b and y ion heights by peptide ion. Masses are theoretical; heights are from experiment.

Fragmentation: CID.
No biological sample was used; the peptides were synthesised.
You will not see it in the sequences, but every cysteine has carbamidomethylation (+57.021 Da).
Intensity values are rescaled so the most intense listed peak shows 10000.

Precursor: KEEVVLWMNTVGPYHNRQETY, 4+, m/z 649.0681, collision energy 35
    789.868 [10000] = y13++
    632.621 [9224] = y15+++
    632.789 [9224] = y10++
    682.323 [8408] = y11++
    884.488 [6953] = b7+
    698.408 [5830] = b6+
    633.314 [4946] = b16+++
    585.324 [4207] = b5+
    442.747 [3948] = b7++
    732.847 [3757] = y12++
    615.813 [3213] = b10++
    508.268 [3127] = b8++
    555.752 [2595] = y8++
    771.048 [2203] = b19+++
    486.256 [2051] = b4+
    526.915 [2047] = y13+++
    570.595 [1952] = y14+++
    665.347 [1882] = b11++
    604.278 [1782] = y9++
    855.389 [1760] = y14++
    565.289 [1465] = b9++
    1015.528 [1276] = b8+
    455.218 [1244] = y11+++
    670.316 [1233] = y16+++
    810.374 [1223] = y6+
    412.171 [985] = y3+
    948.428 [765] = y15++
    949.467 [720] = b16++
    1129.571 [720] = b9+
    283.129 [649] = y2+
    1027.517 [627] = b17++
    1004.970 [529] = y16++
    779.376 [397] = y19+++
    693.858 [395] = b12++
    804.730 [376] = b20+++
    316.483 [333] = y7+++
    736.362 [329] = y18+++
    422.195 [308] = y10+++
    742.384 [262] = b13++
    685.347 [253] = b17+++
    703.339 [239] = y17+++
    947.433 [228] = y7+
    387.187 [194] = b3+
    258.145 [188] = b2+
    182.081 [185] = y1+
    696.331 [173] = y5+
    293.166 [161] = b5++
    370.837 [131] = y8+++
    1110.496 [101] = y8+
    403.188 [90] = y9+++
    823.916 [72] = b14++
    892.445 [71] = b15++
    474.220 [67] = y7++
    1264.571 [49] = y10+
    1233.081 [46] = y20++
    1156.068 [39] = b19++
    1054.505 [33] = y17++

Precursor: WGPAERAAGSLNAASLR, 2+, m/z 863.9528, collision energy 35
    1030.564 [10000] = y11+
    593.836 [9624] = y12++
    831.468 [6460] = y8+
    888.490 [5532] = y9+
    959.527 [5098] = y10+
    1552.787 [3308] = b16+
    697.342 [2878] = b6+
    1352.671 [2593] = b14+
    839.416 [2441] = b8+
    744.436 [1753] = y7+
    1096.553 [1650] = b11+
    742.402 [1648] = y15++
    1281.633 [1628] = b13+
    1210.596 [1528] = b12+
    768.379 [1445] = b7+
    517.309 [1395] = y5+
    1439.703 [1178] = b15+
    631.352 [1072] = y6+
    770.913 [1066] = y16++
    776.897 [981] = b16++
    641.320 [969] = b13++
    896.437 [779] = b9+
    693.876 [748] = y14++
    541.241 [723] = b5+
    446.272 [719] = y4+
    412.198 [638] = b4+
    720.355 [625] = b15++
    605.802 [619] = b12++
    658.357 [589] = y13++
    375.235 [552] = y3+
    288.203 [551] = y2+
    983.469 [539] = b10+
    480.267 [475] = y10++
    676.839 [461] = b14++
    341.161 [345] = b3+
    492.238 [264] = b10++
    416.238 [240] = y8++
    1315.708 [155] = y13+
    1186.665 [128] = y12+
    420.212 [88] = b8++
    1483.798 [78] = y15+
    244.108 [76] = b2+
    1386.745 [66] = y14+
    1540.819 [19] = y16+

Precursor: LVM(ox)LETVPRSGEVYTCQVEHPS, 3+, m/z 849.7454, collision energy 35
    873.399 [10000] = y15++
    973.457 [7949] = y17++
    1037.979 [4924] = y18++
    1104.537 [4236] = b19++
    922.933 [3066] = y16++
    1173.067 [2693] = b20++
    802.438 [1884] = b7+
    957.409 [1794] = y8+
    1040.016 [1638] = b18++
    714.382 [1417] = b13++
    990.482 [1335] = b17++
    1120.473 [1329] = y9+
    602.322 [1270] = b5+
    795.913 [1236] = b14++
    360.195 [1234] = b3+
    703.306 [1066] = y12++
    703.370 [1066] = b6+
    340.162 [949] = y3+
    1168.038 [819] = y20++
    568.273 [745] = y5+
    473.279 [696] = b4+
    469.204 [668] = y4+
    560.740 [663] = y9++
    696.331 [620] = y6+
    856.362 [542] = y7+
    1427.756 [508] = b13+
    664.848 [480] = b12++
    746.822 [448] = y13++
    926.453 [416] = b16++
    610.274 [401] = y10++
    428.685 [291] = y7++
    1219.541 [260] = y10+
    1055.592 [257] = b9+
    1328.688 [247] = b12+
    528.299 [241] = b9++
    479.208 [215] = y8++
    1142.624 [173] = b10+
    899.491 [171] = b8+
    571.816 [161] = b10++
    1217.573 [120] = y21++
    1590.820 [120] = b14+
    1199.645 [109] = b11+
    1348.584 [107] = y11+
    600.326 [93] = b11++
    1221.593 [86] = b21++
    1492.637 [67] = y13+
    1405.605 [62] = y12+
    1691.867 [56] = b15+
    1851.898 [17] = b16+

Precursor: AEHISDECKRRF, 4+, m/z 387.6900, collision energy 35
    449.891 [10000] = y10+++
    492.905 [3962] = y11+++
    549.261 [3367] = y8++
    338.146 [2629] = b3+
    505.745 [2472] = y7++
    366.510 [1448] = y8+++
    448.232 [1343] = y6++
    256.143 [1257] = y5+++
    605.803 [1227] = y9++
    299.157 [1057] = y6+++
    404.205 [731] = y9+++
    201.087 [460] = b2+
    653.289 [359] = b6+
    357.491 [301] = b9+++
    327.148 [292] = b6++
    461.558 [259] = b11+++
    269.635 [198] = b5++
    166.086 [142] = y1+
    226.119 [127] = b4++
    322.187 [118] = y2+
    169.577 [93] = b3++
    538.262 [83] = b5+
    782.332 [69] = b7+
    239.648 [67] = y3++
    202.799 [32] = y4+++
    535.732 [26] = b9++
    478.288 [26] = y3+
    409.524 [14] = b10+++
    391.669 [14] = b7++
    383.711 [7] = y5++
    613.783 [6] = b10++
    674.333 [6] = y10++
    691.833 [4] = b11++
    160.101 [3] = y3+++

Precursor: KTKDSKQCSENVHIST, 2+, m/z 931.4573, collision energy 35
    828.412 [10000] = b14++
    771.870 [3464] = b13++
    871.928 [3152] = b15++
    1389.643 [1578] = y12+
    1405.674 [1539] = b12+
    867.410 [1232] = y15++
    688.399 [764] = b6+
    457.241 [693] = y4+
    1192.563 [680] = b10+
    816.457 [598] = b7+
    816.886 [598] = y14++
    886.427 [536] = y8+
    670.352 [510] = y6+
    799.394 [509] = y7+
    473.272 [451] = b4+
    1306.606 [385] = b11+
    1046.457 [342] = y9+
    1174.516 [337] = y10+
    1504.670 [314] = y13+
    976.488 [299] = b8+
    703.341 [206] = b12++
    1063.520 [206] = b9+
    358.245 [170] = b3+
    560.304 [164] = b5+
    1302.611 [121] = y11+
    1542.733 [85] = b13+
    556.309 [71] = y5+
    1632.765 [62] = y14+
    320.182 [42] = y3+
    1733.812 [36] = y15+
    695.325 [34] = y12++
    752.838 [33] = y13++
    587.761 [22] = y10++
    443.717 [7] = y8++

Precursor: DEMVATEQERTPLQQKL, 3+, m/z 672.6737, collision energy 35
    771.418 [10000] = y13++
    886.472 [5669] = y15++
    820.952 [5610] = y14++
    735.899 [2365] = y12++
    629.398 [1691] = y5+
    645.785 [1627] = b11++
    376.117 [1375] = b3+
    245.077 [1327] = b2+
    475.186 [1115] = b4+
    620.854 [845] = y10++
    878.912 [825] = b15++
    685.375 [795] = y11++
    647.271 [627] = b6+
    726.451 [545] = y6+
    546.223 [485] = b5+
    814.883 [483] = b14++
    414.253 [360] = y7++
    942.960 [344] = b16++
    492.303 [342] = y8++
    516.314 [312] = y4+
    827.499 [294] = y7+
    260.197 [276] = y2+
    595.261 [256] = b10++
    388.255 [188] = y3+
    904.372 [165] = b8+
    776.313 [145] = b7+
    694.312 [122] = b12++
    315.203 [105] = y5++
    983.600 [104] = y8+
    950.993 [101] = y16++
    363.729 [83] = y6++
    1033.414 [71] = b9+
    1290.563 [65] = b11+
    1112.642 [48] = y9+
    1189.515 [11] = b10+
    1500.700 [7] = b13+
    1470.791 [3] = y12+

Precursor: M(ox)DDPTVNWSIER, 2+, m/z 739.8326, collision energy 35
    804.400 [10000] = y6+
    1101.569 [9399] = y9+
    675.265 [4644] = b6+
    504.278 [4304] = y4+
    378.097 [3494] = b3+
    690.357 [2930] = y5+
    975.388 [2183] = b8+
    903.468 [1743] = y7+
    1216.596 [1481] = y10+
    789.308 [1401] = b7+
    263.070 [1323] = b2+
    608.801 [1139] = y10++
    551.288 [953] = y9++
    304.162 [942] = y2+
    417.246 [812] = y3+
    1175.504 [655] = b10+
    1004.516 [633] = y8+
    576.197 [618] = b5+
    1062.420 [541] = b9+
    1304.546 [463] = b11+
    1331.623 [189] = y11+
    475.149 [183] = b4+
    666.315 [94] = y11++
    452.238 [58] = y7++